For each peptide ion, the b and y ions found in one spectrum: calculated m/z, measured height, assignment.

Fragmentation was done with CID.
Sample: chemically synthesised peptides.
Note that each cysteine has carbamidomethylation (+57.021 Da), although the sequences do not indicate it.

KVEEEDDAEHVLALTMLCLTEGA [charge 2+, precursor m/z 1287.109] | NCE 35
1958.920: 28 <y(18)>
1923.937: 376 <b(17)>
1843.893: 94 <y(17)>
1810.853: 209 <b(16)>
1728.866: 104 <y(16)>
1679.812: 328 <b(15)>
1657.829: 35 <y(15)>
1578.765: 1000 <b(14)>
1528.786: 122 <y(14)>
1465.681: 605 <b(13)>
1394.643: 733 <b(12)>
1391.727: 15 <y(13)>
1292.659: 7 <y(12)>
1281.559: 1 <b(11)>
1242.585: 383 <b(22)^2+>
1214.075: 777 <b(21)^2+>
1182.491: 307 <b(10)>
1179.575: 173 <y(11)>
1173.527: 31 <y(21)^2+>
1149.553: 396 <b(20)^2+>
1108.538: 139 <y(10)>
1099.029: 385 <b(19)^2+>
1045.432: 224 <b(9)>
1044.485: 23 <y(19)^2+>
1042.487: 310 <b(18)^2+>
995.454: 162 <y(9)>
979.964: 38 <y(18)^2+>
962.472: 188 <b(17)^2+>
922.450: 36 <y(17)^2+>
916.389: 91 <b(8)>
905.930: 52 <b(16)^2+>
894.406: 70 <y(8)>
845.352: 181 <b(7)>
840.410: 55 <b(15)^2+>
829.418: 26 <y(15)^2+>
789.886: 40 <b(14)^2+>
763.365: 88 <y(7)>
733.344: 33 <b(13)^2+>
730.325: 175 <b(6)>
697.825: 31 <b(12)^2+>
650.281: 112 <y(6)>
641.283: 31 <b(11)^2+>
615.298: 45 <b(5)>
490.251: 26 <y(5)>
486.256: 46 <b(4)>
377.167: 11 <y(4)>
357.213: 6 <b(3)>

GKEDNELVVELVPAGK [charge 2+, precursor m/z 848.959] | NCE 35
1550.806: 21 <b(15)>
1511.795: 75 <y(14)>
1493.785: 35 <b(14)>
1422.747: 9 <b(13)>
1382.753: 80 <y(13)>
1325.695: 1000 <b(12)>
1267.726: 135 <y(12)>
1226.626: 201 <b(11)>
1153.683: 71 <y(11)>
1113.542: 116 <b(10)>
1024.640: 223 <y(10)>
984.500: 219 <b(9)>
911.556: 234 <y(9)>
885.431: 232 <b(8)>
820.449: 121 <y(15)^2+>
812.488: 344 <y(8)>
786.363: 115 <b(7)>
775.907: 37 <b(15)^2+>
756.401: 45 <y(14)^2+>
747.396: 23 <b(14)^2+>
713.419: 215 <y(7)>
691.880: 20 <y(13)^2+>
673.279: 64 <b(6)>
663.351: 10 <b(12)^2+>
634.366: 17 <y(12)^2+>
613.817: 12 <b(11)^2+>
584.377: 105 <y(6)>
577.345: 15 <y(11)^2+>
557.275: 11 <b(10)^2+>
544.236: 25 <b(5)>
471.293: 116 <y(5)>
456.282: 19 <y(9)^2+>
443.219: 14 <b(8)^2+>
430.193: 69 <b(4)>
406.747: 19 <y(8)^2+>
372.224: 757 <y(4)>
315.166: 22 <b(3)>
275.171: 33 <y(3)>

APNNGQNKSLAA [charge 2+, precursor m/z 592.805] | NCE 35
1095.554: 10 <b(11)>
1024.517: 369 <b(10)>
1016.512: 108 <y(10)>
911.433: 72 <b(9)>
902.469: 90 <y(9)>
824.401: 208 <b(8)>
788.426: 187 <y(8)>
731.405: 12 <y(7)>
696.306: 163 <b(7)>
603.346: 79 <y(6)>
582.263: 111 <b(6)>
557.286: 335 <y(11)^2+>
548.281: 1000 <b(11)^2+>
512.762: 490 <b(10)^2+>
508.760: 81 <y(10)^2+>
489.303: 179 <y(5)>
456.220: 49 <b(9)^2+>
454.204: 12 <b(5)>
412.704: 34 <b(8)^2+>
397.183: 119 <b(4)>
361.208: 42 <y(4)>
283.140: 27 <b(3)>
274.176: 12 <y(3)>

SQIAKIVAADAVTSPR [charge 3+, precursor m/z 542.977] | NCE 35
1227.706: 1 <y(12)>
1167.673: 1 <b(12)>
1068.605: 79 <b(11)>
997.568: 33 <b(10)>
887.458: 19 <y(9)>
882.541: 48 <b(9)>
816.421: 28 <y(8)>
811.504: 53 <b(8)>
770.446: 3 <y(15)^2+>
745.384: 104 <y(7)>
740.466: 80 <b(7)>
706.417: 314 <y(14)^2+>
678.380: 166 <b(14)^2+>
649.875: 80 <y(13)^2+>
641.398: 42 <b(6)>
634.864: 835 <b(13)^2+>
630.357: 97 <y(6)>
614.356: 14 <y(12)^2+>
584.340: 769 <b(12)^2+>
559.320: 462 <y(5)>
550.309: 5 <y(11)^2+>
534.806: 608 <b(11)^2+>
528.314: 58 <b(5)>
499.287: 340 <b(10)^2+>
493.767: 15 <y(10)^2+>
460.251: 1000 <y(4)>
444.233: 24 <y(9)^2+>
441.774: 74 <b(9)^2+>
408.714: 23 <y(8)^2+>
406.255: 84 <b(8)^2+>
400.219: 36 <b(4)>
373.196: 28 <y(7)^2+>
370.737: 27 <b(7)^2+>
359.204: 519 <y(3)>
329.182: 47 <b(3)>
321.203: 4 <b(6)^2+>
315.682: 16 <y(6)^2+>
280.164: 34 <y(5)^2+>
272.172: 132 <y(2)>
230.629: 2 <y(4)^2+>
216.098: 80 <b(2)>
175.119: 17 <y(1)>